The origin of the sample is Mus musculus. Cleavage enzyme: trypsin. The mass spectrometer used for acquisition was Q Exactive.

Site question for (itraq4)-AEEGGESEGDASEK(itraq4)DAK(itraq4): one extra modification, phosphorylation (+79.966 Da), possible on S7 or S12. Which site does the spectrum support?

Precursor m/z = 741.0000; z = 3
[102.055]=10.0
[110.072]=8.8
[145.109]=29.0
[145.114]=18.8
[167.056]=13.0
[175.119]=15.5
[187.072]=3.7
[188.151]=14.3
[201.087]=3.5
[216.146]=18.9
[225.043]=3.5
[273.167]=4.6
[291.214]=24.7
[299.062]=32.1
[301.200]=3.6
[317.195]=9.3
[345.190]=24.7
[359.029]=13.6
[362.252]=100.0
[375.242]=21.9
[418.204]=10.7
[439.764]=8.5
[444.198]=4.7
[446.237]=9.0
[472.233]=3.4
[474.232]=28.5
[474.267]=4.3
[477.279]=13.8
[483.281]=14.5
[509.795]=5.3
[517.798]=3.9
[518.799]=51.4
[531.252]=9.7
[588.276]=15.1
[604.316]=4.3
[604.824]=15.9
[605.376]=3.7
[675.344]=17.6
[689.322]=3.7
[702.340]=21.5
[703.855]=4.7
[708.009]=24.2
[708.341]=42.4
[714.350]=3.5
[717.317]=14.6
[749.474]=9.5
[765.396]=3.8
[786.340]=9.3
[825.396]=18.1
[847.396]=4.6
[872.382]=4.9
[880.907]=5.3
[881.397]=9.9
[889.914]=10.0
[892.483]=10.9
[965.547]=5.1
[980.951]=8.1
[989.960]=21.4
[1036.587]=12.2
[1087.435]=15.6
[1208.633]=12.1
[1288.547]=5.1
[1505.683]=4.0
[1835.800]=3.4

Localized to S7: (itraq4)-AEEGGES(ph)EGDASEK(itraq4)DAK(itraq4). Judged by y6++ at 483.281, y7++ at 518.799 and y9++ at 604.824, the fit is to S7 and not to S12.

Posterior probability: 0.99
Peak annotations:
imm. E 102.055
cleaved tag 145.109
int(EG) 187.072
a1 188.151
b1 216.146
y1 291.214
a2 317.195
b2 345.190
y2 362.252
y4++ 375.242
y5++ 439.764
a3 446.237
b3 474.232
y6-H2O++ 474.267
y3 477.279
y6++ 483.281
y7-H2O++ 509.795
y7++ 518.799
b4 531.252
b5 588.276
y9++ 604.824
a6 689.322
y11-H3PO4++ 703.855
p-H3PO4+++ 708.341
b6 717.317
y4 749.474
b7-H3PO4 786.340
y14-H3PO4++ 825.396
b15-H3PO4++ 881.397
y15-H3PO4++ 889.914
y6 965.547
y7 1036.587
b10-H3PO4 1087.435
y9 1208.633